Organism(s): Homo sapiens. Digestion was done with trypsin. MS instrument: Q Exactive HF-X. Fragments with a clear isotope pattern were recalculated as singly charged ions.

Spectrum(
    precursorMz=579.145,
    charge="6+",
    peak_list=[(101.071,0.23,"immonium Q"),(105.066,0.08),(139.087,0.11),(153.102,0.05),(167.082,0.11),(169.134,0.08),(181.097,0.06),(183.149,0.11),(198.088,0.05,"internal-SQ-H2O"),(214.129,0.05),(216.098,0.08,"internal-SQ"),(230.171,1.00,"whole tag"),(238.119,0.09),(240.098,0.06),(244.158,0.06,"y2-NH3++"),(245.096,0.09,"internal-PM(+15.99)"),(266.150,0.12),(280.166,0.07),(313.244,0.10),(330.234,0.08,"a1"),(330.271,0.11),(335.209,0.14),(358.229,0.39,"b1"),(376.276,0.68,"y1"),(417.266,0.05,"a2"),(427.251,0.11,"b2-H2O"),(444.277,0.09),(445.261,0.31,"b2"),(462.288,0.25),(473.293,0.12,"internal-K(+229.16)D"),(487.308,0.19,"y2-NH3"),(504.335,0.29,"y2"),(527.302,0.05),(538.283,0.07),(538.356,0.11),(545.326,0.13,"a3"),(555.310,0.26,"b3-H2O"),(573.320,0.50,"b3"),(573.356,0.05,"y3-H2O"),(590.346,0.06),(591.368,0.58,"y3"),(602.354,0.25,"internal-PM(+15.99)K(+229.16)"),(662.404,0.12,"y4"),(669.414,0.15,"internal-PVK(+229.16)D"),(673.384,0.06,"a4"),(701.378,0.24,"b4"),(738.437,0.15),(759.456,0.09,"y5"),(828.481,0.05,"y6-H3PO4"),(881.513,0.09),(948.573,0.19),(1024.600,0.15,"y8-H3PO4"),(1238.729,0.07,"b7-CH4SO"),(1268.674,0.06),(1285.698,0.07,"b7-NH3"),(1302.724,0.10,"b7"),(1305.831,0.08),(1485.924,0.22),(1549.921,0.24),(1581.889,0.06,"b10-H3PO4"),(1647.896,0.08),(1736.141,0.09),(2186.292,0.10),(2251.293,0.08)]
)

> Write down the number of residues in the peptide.
22 residues.

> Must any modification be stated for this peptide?
Yes; a TMT 6/10/11-plex tag on the N-terminus, oxidation on M6, a TMT 6/10/11-plex tag on K7, phosphorylation on S10, a TMT 6/10/11-plex tag on K13, phosphorylation on S17 and a TMT 6/10/11-plex tag on K22.

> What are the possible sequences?
(+229.16)-QSQQPM(+15.99)K(+229.16)PIS(+79.97)PVK(+229.16)DPVS(+79.97)PASQK(+229.16)
Certainty: confident

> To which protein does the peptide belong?
TP53-binding protein 1 (TP53BP1, Q12888), residues 1085 to 1106.

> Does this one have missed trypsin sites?
1 found, after K13.

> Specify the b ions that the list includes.
b1, b2, b3, b4 and b7.